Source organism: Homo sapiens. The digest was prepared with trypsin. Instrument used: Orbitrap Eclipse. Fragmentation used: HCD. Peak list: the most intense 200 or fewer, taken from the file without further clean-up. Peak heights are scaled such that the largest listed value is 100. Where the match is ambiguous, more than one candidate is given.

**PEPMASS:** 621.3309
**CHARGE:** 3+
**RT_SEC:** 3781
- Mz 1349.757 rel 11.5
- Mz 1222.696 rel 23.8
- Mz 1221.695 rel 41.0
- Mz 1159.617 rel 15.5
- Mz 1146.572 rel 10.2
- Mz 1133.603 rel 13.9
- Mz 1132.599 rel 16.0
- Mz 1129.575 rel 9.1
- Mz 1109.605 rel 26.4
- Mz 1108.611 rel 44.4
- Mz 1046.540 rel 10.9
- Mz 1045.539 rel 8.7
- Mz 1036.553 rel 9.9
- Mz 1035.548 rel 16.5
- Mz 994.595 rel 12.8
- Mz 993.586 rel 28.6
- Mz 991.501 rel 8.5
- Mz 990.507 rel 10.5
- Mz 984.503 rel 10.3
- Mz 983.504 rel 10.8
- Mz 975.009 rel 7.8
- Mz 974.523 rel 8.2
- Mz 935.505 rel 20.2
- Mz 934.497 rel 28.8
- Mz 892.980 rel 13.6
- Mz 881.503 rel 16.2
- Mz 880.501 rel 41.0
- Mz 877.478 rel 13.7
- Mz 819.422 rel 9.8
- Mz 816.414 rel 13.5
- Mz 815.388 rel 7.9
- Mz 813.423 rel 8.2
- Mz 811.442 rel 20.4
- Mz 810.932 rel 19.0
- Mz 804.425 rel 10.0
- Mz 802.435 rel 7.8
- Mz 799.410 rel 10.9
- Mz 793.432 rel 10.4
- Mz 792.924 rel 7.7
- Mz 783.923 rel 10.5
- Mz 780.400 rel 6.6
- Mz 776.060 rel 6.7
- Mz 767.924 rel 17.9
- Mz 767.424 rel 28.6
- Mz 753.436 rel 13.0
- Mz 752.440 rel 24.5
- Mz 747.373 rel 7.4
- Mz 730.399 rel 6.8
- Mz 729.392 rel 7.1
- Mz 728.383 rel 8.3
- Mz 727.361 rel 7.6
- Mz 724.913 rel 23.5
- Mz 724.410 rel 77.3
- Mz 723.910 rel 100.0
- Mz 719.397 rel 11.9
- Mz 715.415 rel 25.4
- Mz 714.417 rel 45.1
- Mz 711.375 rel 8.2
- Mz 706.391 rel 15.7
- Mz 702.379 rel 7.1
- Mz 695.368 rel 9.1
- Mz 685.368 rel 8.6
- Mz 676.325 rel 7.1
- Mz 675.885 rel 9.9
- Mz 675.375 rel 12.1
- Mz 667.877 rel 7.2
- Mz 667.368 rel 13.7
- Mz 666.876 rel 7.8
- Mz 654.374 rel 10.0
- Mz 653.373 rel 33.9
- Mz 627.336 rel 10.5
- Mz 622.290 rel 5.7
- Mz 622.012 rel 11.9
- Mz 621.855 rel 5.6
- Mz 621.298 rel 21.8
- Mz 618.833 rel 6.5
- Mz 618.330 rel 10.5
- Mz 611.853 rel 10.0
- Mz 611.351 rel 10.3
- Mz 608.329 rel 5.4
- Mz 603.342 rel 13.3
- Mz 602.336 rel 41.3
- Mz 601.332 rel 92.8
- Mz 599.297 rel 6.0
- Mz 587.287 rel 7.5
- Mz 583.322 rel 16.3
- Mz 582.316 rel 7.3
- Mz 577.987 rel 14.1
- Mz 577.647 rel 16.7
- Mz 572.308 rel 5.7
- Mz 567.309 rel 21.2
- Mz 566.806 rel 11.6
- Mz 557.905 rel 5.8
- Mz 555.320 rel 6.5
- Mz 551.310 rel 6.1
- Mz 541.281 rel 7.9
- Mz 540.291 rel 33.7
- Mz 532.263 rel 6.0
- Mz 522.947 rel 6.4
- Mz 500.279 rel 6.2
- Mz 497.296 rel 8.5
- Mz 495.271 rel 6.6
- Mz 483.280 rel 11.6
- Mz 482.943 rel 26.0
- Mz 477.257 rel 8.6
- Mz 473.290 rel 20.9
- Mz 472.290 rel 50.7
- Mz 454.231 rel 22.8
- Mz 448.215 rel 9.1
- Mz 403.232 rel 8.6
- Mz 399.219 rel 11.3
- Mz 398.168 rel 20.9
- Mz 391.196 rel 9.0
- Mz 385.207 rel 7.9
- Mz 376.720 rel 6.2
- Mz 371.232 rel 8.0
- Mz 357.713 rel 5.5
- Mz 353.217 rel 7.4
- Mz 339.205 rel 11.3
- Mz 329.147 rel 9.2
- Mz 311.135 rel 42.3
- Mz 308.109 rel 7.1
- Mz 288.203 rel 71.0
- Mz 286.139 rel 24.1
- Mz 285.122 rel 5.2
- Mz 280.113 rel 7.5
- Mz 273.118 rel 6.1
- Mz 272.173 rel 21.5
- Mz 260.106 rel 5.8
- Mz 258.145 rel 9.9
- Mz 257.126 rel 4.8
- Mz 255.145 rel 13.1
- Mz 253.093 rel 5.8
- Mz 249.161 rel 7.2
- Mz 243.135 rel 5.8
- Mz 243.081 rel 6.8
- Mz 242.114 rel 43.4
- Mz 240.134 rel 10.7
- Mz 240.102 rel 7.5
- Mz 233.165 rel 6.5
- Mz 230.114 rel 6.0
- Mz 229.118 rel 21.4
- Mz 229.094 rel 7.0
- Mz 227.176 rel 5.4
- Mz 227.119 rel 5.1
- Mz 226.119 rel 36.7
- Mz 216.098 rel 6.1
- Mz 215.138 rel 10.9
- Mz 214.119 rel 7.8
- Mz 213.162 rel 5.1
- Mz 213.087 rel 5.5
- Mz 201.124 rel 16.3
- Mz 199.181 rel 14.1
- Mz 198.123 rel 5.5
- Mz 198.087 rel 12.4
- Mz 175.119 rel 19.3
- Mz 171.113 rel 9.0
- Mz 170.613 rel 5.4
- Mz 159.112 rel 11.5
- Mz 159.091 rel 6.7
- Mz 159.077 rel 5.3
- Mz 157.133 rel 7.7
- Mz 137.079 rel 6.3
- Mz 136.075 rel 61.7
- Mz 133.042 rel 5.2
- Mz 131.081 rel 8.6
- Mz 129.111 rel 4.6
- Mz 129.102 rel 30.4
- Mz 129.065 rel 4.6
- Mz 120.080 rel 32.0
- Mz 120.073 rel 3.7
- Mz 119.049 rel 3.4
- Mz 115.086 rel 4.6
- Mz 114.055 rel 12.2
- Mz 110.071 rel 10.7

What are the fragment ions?
175.119: y1 +R
288.203: y2 +L
403.232: y3 +D
540.291: y4 +H
653.373: y5 +L
752.440: y6 +V
880.501: y7 +Q
993.586: y8 +I
497.296: y8(2+)
1108.611: y9 +D
1221.695: y10 +L
611.351: y10(2+)
1349.757: y11 +Q
675.375: y11(2+)
723.910: y12(2+) +P
767.424: y13(2+) +S
810.932: y14(2+) +S
114.055: b1 +[+42.0106]-A
242.114: b2 +Q
329.147: b3 +S
311.135: b3-18
398.168: b4-18
214.119: a2
339.205: internal PQL
454.231: internal PQLD
110.071: immonium H
611.853: y10(2+) 13C
654.374: y5 13C
724.410: y12(2+) 13C
724.913: y12(2+) 13C2
767.924: y13(2+) 13C
881.503: y7 13C
994.595: y8 13C
1109.605: y9 13C
1222.696: y10 13C

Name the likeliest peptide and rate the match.
[+42.0106]-AQSSPQLDIQVLHDLR, 99%
Probable second peptide in the scan: LDGLVETPTGYIESLPR/3 at m/z 620.66, with b2 229.118, y2 272.173, b3 286.139, y4 472.290, y5 601.332, b6 627.336, y6 714.417, b7 728.383, y7 877.478, y8 934.497, b10 983.504, y9 1035.548, y10 1132.599, b11 1146.572